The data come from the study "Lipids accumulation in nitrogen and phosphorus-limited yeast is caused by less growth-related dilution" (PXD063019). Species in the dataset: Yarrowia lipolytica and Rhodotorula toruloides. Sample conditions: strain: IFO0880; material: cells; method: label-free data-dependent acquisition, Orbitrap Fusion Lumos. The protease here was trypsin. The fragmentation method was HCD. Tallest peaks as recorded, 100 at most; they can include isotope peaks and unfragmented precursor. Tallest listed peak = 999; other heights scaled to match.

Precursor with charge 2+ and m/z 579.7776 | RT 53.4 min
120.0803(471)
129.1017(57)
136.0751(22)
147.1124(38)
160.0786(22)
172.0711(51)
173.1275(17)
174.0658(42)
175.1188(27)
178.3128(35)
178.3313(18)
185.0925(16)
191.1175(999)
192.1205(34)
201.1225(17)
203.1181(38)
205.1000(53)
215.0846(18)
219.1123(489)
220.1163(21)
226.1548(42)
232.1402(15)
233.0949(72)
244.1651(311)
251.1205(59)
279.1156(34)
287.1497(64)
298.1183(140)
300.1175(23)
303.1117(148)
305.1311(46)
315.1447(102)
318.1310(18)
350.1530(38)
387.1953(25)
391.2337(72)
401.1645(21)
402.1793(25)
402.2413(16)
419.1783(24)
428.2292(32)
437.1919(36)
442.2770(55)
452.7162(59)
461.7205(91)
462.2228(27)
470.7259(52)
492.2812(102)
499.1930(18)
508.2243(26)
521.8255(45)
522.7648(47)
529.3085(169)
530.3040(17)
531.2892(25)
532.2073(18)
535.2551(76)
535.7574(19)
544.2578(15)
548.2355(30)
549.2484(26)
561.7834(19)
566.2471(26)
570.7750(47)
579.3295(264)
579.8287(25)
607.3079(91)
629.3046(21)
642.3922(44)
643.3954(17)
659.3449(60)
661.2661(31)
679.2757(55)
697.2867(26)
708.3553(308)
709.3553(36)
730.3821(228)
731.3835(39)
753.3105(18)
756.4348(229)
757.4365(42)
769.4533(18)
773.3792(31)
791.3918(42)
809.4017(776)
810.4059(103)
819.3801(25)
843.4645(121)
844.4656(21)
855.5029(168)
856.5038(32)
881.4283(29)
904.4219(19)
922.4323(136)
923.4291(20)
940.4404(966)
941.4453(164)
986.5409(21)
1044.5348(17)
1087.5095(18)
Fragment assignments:
imm F	120.0803
y1-H2O	129.1017
y1	147.1124
a2	191.1175
a2 13C	192.1205
int. MT-CO	205.1000
int. MT-H2O	215.0846
b2	219.1123
b2 13C	220.1163
y2-H2O	226.1548
int. MT	233.0949
y2	244.1651
int. FM-CO	251.1205
int. FM	279.1156
int. TTD-H2O	300.1175
int. TTD	318.1310
b3	350.1530
y3	391.2337
int. TTDT	419.1783
y8-H2O(2+)	461.7205
y8-H2O(2+) 13C	462.2228
y8(2+)	470.7259
y4	492.2812
y9-H2O(2+)	535.2551
y9-H2O(2+) 13C	535.7574
y9(2+)	544.2578
parent-H2O(2+)	570.7750
y5	607.3079
y6	708.3553
y6 13C	709.3553
y7-H2O	791.3918
y7	809.4017
y7 13C	810.4059
y8-H2O	922.4323
y8-H2O 13C	923.4291
y8	940.4404
y8 13C	941.4453
y9	1087.5095
Peptide matches:
1) AFMTTDTFPK (confidence 0.99)
Elemental formula: C53H79N11O16S
Bond coverage: 9 of 9
Observed mass: 1157.541 Da